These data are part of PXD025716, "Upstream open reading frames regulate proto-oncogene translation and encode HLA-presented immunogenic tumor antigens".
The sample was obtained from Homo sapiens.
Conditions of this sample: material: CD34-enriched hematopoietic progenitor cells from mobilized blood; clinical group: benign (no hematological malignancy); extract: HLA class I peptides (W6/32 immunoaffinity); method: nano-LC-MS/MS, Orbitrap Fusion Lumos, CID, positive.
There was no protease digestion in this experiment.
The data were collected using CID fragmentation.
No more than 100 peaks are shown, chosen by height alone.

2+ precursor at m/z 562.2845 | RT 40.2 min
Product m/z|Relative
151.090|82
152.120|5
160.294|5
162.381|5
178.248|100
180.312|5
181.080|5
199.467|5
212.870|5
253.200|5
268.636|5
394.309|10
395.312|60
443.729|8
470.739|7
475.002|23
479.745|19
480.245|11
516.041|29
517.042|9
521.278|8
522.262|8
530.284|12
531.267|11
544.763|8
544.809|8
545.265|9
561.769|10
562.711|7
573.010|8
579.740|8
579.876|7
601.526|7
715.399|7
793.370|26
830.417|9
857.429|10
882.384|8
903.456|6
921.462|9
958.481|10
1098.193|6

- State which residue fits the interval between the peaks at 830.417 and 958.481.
  They sit 128.064 apart, and that matches glutamine (Q) (residue mass 128.059).

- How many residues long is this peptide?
  10 residues.

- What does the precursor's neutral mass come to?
  Taking the proton mass 1.00728 off the m/z and then multiplying by 2 gives 1122.554 Da.

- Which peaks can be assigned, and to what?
  522.262 y4 | 793.370 y7 | 921.462 y8 | 715.399 b7 | 830.417 b8 | 958.481 b9 | 479.745 b9^2+ | 903.456 y8-H2O | 470.739 b9-H2O^2+ | 480.245 b9^2+ isotope

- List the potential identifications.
  TTKPSSLDQF (0.99)

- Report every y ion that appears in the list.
  y4, y7 and y8.

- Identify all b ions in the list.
  b7, b8 and b9.

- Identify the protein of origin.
  Engulfment and cell motility protein 1 (ELMO1, Q92556), residues 493 to 502.

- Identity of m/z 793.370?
  The identity of the m/z 793.370 peak is y7: the last 7 residues (PSSLDQF), charge 1+.